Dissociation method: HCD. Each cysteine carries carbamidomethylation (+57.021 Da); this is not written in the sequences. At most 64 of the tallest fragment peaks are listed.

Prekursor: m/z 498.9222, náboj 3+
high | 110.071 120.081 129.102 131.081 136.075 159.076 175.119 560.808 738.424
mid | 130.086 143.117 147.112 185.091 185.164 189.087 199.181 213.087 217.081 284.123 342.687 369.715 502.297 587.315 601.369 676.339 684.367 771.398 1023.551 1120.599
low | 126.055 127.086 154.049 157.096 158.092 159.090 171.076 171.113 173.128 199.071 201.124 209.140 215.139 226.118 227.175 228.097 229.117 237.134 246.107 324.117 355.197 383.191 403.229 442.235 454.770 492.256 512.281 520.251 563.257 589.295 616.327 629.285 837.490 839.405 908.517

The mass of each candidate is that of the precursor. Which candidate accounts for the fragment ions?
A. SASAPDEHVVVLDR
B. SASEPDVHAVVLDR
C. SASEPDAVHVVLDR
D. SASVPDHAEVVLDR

Answer C: SASEPDAVHVVLDR.

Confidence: high, 99%
Peaks accounted for: 110.07 (Imm-H) | 131.08 (a2) | 143.12 (internal AV-CO) | 158.09 (y1-NH3) | 159.08 (b2) | 171.11 (internal AV) | 175.12 (y1) | 185.09 (internal PD-CO) | 189.09 (internal SE-CO) | 199.07 (internal SE-H2O) | 201.12 (internal LD-CO) | 209.14 (internal VH-CO) | 213.09 (internal PD) | 217.08 (internal SE) | 228.10 (b3-H2O) | 229.12 (internal LD) | 237.13 (internal VH) | 246.11 (b3) | 284.12 (internal PDA) | 369.72 (y6++) | 383.19 (internal PDAV) | 403.23 (y3) | 454.77 (y8++) | 502.30 (y4) | 512.28 (y9++) | 520.25 (internal PDAVH) | 560.81 (y10++) | 601.37 (y5) | 616.33 (y11-H2O++) | 738.42 (y6) | 837.49 (y7) | 1023.55 (y9) | 1120.60 (y10)